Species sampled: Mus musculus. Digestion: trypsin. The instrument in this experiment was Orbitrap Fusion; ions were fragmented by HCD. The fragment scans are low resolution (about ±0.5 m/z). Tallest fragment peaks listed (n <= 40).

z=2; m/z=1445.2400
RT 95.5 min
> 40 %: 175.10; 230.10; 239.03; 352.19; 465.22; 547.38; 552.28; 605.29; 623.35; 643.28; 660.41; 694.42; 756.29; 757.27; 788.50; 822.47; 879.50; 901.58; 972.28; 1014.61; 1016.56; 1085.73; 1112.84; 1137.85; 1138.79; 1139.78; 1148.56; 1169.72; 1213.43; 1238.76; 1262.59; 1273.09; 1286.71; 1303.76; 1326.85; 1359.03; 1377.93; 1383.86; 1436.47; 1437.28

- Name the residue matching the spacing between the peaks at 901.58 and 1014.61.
  The gap equals 113.03 and corresponds to leucine or isoleucine (L/I), which has a residue mass of 113.08.

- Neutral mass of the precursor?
  Using (m/z − 1.00728) × 2, the mass is 2888.465 Da.

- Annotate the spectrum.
  y1 +R at 175.10; y4 +IQM at 547.38; y5 +I at 660.41; y6 +Q at 788.50; y7 +L at 901.58; y8 +L at 1014.61; y9 +A at 1085.73; y12 +VQA at 1383.86; y21++ at 1169.72; y22++ +S at 1213.43; b2 +TH at 239.03; b3 +L at 352.19; b4 +L at 465.22; b5 +S at 552.28; b6 +A at 623.35; b7 +A at 694.42; b8 +Q at 822.47; b9 +G at 879.50; b10 +H at 1016.56; b12 +MD at 1262.59; y10-H2O at 1138.79; b6-H2O at 605.29; precursor-H2O++ at 1436.47; y10-H2O iso1 at 1139.78

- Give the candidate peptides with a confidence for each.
  THLLSAAQGHMDEDVQAALLQIIQMR (prob. 98%)

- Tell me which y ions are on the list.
  y1, y4, y5, y6, y7, y8, y9, y12, y21 and y22.

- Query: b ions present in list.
  b2, b3, b4, b5, b6, b7, b8, b9, b10 and b12.